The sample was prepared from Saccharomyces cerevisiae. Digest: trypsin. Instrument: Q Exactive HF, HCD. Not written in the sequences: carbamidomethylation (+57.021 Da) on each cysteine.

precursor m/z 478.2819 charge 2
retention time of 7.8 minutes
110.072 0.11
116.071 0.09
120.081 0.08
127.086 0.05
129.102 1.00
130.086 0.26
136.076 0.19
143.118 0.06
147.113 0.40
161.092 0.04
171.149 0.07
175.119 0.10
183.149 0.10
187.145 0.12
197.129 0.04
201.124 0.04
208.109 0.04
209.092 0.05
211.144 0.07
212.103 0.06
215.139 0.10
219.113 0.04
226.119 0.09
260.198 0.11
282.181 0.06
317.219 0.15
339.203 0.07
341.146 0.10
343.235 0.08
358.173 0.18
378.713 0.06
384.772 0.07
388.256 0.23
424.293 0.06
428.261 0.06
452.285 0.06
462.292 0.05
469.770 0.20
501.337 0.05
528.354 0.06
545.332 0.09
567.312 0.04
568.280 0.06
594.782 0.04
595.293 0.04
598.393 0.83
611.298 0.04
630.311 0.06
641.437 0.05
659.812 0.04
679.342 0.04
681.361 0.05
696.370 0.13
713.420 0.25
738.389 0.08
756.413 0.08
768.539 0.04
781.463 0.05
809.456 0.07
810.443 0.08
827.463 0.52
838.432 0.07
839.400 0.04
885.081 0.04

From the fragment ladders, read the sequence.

The precursor ion (m/z 478.2819, charge 2+) has a neutral mass of 954.549 Da.

y series, read from the C-terminus, beginning at water plus a proton (19.018):
y1 147.113: +128.095 = K
y2 260.198: +113.085 = L/I
y3 317.219: +57.021 = G
y4 388.256: +71.037 = A
y5 501.337: +113.081 = L/I
y6 598.393: +97.056 = P
y7 713.420: +115.027 = D
y8 827.463: +114.043 = N
From the end of the y ladder to the whole peptide (MH+): 128.09 = K

Reading the b ions from the N-terminus, with a proton (1.007) as the start:
b? 358.173: +357.166 = a gap of unknown composition
b? 696.370: +338.197 = a gap of unknown composition
b? 809.456: +113.086 = L/I
Subtract the last b ion from the whole peptide (MH+, less water): 128.09 = K

The match is the peptide KNDPIAGLK. Its calculated mass is 954.550 Da. Caveat: nothing in these steps tells L from I.

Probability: 0.99
Annotated peaks:
y1-H2O 129.102
y1-NH3 130.086
y1 147.113
internal PI-CO 183.149
internal PI 211.144
b4-H2O++ 219.113
b2-NH3 226.119
y2 260.198
internal PIA 282.181
y3 317.219
internal PIAG 339.203
b3-NH3 341.146
b3 358.173
y4 388.256
internal PIAGL 452.285
p-NH3++ 469.770
y5 501.337
y6 598.393
b7-NH3 679.342
b7 696.370
y7 713.420
a8 781.463
b8 809.456
y8-NH3 810.443
y8 827.463